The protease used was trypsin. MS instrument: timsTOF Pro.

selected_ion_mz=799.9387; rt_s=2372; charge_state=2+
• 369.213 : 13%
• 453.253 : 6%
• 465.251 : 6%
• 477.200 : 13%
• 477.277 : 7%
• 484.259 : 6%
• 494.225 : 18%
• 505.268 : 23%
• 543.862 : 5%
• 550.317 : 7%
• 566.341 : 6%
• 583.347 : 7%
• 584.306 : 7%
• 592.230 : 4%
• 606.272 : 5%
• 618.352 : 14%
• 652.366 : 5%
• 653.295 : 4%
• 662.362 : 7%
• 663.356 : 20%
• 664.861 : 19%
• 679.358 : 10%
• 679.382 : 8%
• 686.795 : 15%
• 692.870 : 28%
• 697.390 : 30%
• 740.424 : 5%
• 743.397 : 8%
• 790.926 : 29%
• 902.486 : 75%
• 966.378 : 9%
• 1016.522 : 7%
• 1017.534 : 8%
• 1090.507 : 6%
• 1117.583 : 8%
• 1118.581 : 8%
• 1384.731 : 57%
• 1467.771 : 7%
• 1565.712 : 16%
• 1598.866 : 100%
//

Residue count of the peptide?
Residue count: 15.

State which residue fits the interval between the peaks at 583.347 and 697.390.
The spacing of 114.043 matches asparagine (N), whose residue mass is 114.043.

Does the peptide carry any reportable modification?
No modifications to list.

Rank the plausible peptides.
ITGPLTNPAANFNLR [firm]

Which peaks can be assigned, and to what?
{"precursor": 1598.866, "y8": 902.486, "y13": 1384.731, "b7": 697.390, "precursor-H2O^2+": 790.926, "y13^2+": 692.870, "y5": 663.356, "b4": 369.213, "b7-H2O": 679.382, "y14^2+": 743.397, "y10 isotope": 1118.581, "y10": 1117.583, "y9 isotope": 1017.534, "y14-H2O": 1467.771, "y9": 1016.522, "b6": 583.347}

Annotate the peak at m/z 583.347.
The ion observed at m/z 583.347 is b6. It represents the first 6 residues (ITGPLT), charge 1+.